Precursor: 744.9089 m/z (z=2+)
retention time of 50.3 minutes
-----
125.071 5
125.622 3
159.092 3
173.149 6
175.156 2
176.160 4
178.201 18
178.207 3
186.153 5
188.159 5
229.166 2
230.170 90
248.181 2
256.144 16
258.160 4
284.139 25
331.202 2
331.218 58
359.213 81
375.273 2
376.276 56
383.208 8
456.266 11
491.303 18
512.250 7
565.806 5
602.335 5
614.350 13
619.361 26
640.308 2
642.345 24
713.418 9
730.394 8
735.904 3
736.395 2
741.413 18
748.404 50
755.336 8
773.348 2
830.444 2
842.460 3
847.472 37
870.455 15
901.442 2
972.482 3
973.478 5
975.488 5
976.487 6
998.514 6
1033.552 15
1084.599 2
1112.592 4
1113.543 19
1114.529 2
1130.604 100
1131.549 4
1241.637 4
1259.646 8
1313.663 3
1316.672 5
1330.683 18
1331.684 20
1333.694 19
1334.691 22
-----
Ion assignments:
- 376.276: y1 +K[TMT6plex]
- 491.303: y2 +D
- 619.361: y3 +Q
- 748.404: y4 +E
- 847.472: y5 +V
- 1033.552: y6 +W
- 1130.604: y7 +P
- 565.806: y7^2
- 359.213: b1 +[TMT6plex]-E
- 456.266: b2 +P
- 642.345: b3 +W
- 741.413: b4 +V
- 870.455: b5 +E
- 998.514: b6 +Q
- 1113.543: b7 +D
- 602.335: y3-NH3
- 730.394: y4-H2O
- 830.444: y5-NH3
- 1112.592: y7-H2O
- 331.218: a1
- 614.350: a3
- 713.418: a4
- 842.460: a5
- 735.904: precursor-H2O^2
- 736.395: precursor-NH3^2
- 256.144: PW-CO internal
- 284.139: PW internal
- 383.208: PWV internal
- 512.250: PWVE internal
- 640.308: PWVEQ internal
- 755.336: PWVEQD internal
- 159.092: imm. W
- 230.170: whole tag
Peptide matches:
- [TMT6plex]-EPWVEQDK[TMT6plex] - near certain
Chemical formula: C62[13C]8H107N13[15N]2O20
Cleavages seen: 7 of 7
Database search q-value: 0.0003
Protein match: 4-hydroxyphenylpyruvate dioxygenase (Hpd, P49429)
Location: 120-127
Organism: Mus musculus

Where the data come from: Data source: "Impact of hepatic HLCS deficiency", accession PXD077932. The biological material was derived from Mus musculus. The sample: run type: fraction series; material: liver; genotype: Hlcs floxed; time: 24 h fasted; tmt mix: eGFP-injected control and iCre-injected Hlcs liver knockout; fraction: 16. Enzymatic digestion was performed using trypsin. For these measurements the instrument was Orbitrap Fusion Lumos and fragmentation was done by HCD.